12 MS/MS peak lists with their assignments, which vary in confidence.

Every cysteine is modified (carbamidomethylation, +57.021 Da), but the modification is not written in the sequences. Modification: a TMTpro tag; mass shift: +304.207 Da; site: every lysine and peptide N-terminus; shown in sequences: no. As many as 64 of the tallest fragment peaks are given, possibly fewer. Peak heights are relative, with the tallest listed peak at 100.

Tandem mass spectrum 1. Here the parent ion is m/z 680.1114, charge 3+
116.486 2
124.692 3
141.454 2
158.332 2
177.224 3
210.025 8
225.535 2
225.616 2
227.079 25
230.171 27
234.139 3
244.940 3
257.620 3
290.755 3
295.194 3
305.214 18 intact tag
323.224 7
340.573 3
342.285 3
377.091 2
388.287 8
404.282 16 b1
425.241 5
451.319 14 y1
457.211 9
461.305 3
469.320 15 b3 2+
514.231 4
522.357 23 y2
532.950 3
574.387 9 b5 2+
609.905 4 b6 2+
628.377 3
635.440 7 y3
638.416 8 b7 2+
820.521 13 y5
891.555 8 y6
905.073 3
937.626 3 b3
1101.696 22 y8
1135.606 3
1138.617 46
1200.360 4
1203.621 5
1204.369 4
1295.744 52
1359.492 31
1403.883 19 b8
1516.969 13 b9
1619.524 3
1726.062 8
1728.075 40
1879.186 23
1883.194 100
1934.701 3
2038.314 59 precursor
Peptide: VTKPLAGQLAK
Posterior probability: 75%

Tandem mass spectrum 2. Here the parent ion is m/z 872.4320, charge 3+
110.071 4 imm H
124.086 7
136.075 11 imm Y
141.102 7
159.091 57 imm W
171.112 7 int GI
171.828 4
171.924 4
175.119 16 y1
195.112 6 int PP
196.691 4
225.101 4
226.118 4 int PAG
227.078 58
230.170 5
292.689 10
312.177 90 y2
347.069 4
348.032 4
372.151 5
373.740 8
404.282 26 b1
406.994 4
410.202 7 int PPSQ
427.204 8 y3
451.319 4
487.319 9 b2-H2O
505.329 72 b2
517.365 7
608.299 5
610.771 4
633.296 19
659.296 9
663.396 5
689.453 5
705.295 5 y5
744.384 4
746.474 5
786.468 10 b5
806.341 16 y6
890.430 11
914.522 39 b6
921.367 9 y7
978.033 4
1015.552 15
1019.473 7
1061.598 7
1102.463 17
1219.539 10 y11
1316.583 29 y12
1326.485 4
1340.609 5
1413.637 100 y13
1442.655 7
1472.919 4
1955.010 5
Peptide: VTPPSQWTPPAGGIDTYDDHR isolated at M+1
Posterior probability: 99%

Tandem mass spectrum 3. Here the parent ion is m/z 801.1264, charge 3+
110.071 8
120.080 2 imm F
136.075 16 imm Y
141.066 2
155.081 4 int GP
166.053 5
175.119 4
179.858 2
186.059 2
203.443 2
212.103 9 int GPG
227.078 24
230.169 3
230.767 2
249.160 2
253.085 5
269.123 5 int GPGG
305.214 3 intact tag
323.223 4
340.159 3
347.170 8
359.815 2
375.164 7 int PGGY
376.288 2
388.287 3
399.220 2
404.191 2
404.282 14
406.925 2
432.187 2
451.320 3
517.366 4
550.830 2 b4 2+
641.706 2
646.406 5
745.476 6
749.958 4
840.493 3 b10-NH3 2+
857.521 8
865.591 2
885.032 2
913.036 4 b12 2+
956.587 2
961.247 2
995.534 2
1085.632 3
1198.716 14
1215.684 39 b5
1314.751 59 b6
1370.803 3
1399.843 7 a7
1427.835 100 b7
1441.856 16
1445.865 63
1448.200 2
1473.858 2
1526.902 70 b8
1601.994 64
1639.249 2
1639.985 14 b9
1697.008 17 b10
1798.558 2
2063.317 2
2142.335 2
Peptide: SKEFDVLVIGAGPGGYIA
Posterior probability: 90%

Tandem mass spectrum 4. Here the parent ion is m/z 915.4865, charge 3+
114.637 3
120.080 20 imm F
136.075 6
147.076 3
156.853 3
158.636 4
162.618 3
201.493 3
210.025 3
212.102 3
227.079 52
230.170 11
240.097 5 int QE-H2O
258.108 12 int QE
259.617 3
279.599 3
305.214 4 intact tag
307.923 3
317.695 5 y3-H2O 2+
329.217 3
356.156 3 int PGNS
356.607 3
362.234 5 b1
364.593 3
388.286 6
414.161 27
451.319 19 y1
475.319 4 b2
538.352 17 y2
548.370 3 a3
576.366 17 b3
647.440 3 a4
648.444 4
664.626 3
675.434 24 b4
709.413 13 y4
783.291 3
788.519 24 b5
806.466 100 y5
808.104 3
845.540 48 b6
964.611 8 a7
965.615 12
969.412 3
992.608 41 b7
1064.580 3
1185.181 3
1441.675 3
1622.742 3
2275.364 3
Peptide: GLTVLGFPSN[Deamidated]DFQQEPGNSK
Posterior probability: 40%
Runners-up: GLTVLGFPSNDFQQEPGNSK isolated at M+1 25%; GLTVLGFPSNDFQ[Deamidated]QEPGNSK 10%; GLTVLGFPSNDFQQ[Deamidated]EPGNSK 10%
Either deamidation, or the instrument picked a heavier isotope.

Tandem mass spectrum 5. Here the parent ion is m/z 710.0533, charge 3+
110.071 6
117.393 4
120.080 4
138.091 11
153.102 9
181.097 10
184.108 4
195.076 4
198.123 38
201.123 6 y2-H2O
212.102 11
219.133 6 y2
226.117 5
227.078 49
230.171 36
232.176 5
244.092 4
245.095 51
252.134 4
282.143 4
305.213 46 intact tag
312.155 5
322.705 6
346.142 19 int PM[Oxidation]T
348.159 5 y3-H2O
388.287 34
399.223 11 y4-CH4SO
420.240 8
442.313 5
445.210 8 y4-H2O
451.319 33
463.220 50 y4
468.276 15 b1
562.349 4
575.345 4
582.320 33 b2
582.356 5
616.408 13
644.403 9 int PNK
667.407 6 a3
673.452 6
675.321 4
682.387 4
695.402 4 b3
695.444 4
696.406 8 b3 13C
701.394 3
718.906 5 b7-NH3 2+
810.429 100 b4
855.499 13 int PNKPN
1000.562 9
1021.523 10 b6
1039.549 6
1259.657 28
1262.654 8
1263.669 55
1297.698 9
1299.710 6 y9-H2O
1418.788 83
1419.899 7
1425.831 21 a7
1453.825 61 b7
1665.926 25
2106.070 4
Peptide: YNLDPNKPNPM[Oxidation]TV isolated at M+1
Posterior probability: 95%

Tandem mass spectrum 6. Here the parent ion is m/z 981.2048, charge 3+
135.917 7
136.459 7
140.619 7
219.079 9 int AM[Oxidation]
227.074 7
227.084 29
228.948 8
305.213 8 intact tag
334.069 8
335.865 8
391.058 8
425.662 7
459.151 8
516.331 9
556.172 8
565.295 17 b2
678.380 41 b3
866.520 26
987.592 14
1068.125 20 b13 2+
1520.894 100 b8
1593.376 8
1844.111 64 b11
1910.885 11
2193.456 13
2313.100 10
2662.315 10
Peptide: EMLPVVDKPLIQYAVEEAM[Oxidation]AA
Posterior probability: 85%

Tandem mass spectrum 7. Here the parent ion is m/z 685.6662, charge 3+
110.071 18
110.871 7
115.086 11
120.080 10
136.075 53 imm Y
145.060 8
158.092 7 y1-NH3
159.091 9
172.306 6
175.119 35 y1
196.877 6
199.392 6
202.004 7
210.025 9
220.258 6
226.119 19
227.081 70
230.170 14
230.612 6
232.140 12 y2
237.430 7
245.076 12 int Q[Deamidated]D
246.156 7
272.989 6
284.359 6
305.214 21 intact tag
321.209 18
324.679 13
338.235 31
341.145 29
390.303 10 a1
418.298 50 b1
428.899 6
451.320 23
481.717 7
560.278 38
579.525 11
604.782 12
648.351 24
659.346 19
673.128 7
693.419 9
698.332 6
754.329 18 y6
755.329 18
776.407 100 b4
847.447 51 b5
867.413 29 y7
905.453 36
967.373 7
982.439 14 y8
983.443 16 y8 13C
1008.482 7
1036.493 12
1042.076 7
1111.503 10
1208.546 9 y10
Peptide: LQDDAPQ[Deamidated]DLCQYAGR
Posterior probability: 75%
Runners-up: LQDDAPQDLCQYAGR isolated at M+1 25%
Either deamidation, or the instrument picked a heavier isotope.

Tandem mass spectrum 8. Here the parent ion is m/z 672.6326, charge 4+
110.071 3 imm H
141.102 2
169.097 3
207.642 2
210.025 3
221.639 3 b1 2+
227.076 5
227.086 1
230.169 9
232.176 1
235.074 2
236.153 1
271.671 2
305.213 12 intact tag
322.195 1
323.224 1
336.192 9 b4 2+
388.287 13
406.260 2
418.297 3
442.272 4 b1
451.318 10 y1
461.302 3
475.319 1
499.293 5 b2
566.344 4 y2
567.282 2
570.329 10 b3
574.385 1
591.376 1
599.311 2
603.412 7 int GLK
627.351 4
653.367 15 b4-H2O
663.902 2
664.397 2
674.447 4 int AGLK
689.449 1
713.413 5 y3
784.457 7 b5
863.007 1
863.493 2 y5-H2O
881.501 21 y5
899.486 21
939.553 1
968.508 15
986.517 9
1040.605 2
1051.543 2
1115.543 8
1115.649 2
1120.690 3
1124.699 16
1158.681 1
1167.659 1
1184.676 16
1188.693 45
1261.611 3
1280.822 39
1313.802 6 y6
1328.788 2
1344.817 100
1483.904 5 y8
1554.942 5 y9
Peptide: HGATLESMAGLKPAFDK isolated at M+2
Posterior probability: 90%

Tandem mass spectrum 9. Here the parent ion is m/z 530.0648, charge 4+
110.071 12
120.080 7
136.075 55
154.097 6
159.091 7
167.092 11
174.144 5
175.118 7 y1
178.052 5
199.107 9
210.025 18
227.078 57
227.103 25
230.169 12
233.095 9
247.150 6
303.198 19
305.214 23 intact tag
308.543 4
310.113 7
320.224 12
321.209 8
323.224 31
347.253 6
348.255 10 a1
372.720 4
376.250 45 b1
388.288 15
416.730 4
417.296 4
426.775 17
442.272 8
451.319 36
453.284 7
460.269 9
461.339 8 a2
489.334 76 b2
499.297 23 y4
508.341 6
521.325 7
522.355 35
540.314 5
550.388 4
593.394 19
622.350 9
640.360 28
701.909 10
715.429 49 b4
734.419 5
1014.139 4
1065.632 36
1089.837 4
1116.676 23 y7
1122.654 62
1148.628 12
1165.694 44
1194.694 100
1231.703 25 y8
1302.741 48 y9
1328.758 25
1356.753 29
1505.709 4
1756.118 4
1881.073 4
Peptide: ALPEVADGQKPVQR isolated at M+1
Posterior probability: 99%

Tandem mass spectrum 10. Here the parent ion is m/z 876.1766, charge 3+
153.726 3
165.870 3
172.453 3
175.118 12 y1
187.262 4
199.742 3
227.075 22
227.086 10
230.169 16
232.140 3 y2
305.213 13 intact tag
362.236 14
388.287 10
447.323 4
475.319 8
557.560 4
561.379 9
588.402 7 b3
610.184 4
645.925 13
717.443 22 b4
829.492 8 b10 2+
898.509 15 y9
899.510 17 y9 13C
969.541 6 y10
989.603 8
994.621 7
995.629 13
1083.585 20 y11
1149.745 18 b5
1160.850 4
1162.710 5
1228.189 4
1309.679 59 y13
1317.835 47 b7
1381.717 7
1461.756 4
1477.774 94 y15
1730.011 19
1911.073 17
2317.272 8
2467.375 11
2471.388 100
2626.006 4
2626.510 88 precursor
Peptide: AIVEKPAPENAPSNLGVVGR
Posterior probability: 90%

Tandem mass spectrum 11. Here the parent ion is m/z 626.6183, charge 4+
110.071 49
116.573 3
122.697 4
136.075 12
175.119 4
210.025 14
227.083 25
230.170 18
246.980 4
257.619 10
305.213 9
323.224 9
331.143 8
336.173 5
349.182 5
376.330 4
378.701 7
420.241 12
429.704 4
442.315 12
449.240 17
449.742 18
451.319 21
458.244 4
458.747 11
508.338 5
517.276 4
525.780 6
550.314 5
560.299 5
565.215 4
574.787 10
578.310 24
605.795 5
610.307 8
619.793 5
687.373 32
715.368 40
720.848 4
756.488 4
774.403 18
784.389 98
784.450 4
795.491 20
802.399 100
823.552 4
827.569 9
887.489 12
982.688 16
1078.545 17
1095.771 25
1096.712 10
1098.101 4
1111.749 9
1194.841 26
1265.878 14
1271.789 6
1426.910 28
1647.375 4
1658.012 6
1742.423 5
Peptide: unidentified

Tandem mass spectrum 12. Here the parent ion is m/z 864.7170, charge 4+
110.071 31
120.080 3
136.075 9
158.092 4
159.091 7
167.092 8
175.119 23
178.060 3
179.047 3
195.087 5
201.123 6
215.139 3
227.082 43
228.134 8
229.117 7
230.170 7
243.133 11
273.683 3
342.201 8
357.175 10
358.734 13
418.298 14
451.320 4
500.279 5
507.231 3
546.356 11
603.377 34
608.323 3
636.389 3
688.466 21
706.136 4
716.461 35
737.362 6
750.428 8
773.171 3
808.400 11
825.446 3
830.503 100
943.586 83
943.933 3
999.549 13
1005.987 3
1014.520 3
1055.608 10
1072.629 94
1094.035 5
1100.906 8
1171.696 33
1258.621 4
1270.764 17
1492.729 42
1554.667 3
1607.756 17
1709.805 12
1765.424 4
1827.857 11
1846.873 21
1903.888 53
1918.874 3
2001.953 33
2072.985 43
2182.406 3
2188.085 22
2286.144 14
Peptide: none found

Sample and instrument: The peptides result from digestion with trypsin. Analysis was carried out on Orbitrap Exploris 480. Fragments with a clear isotope pattern were recalculated as singly charged ions.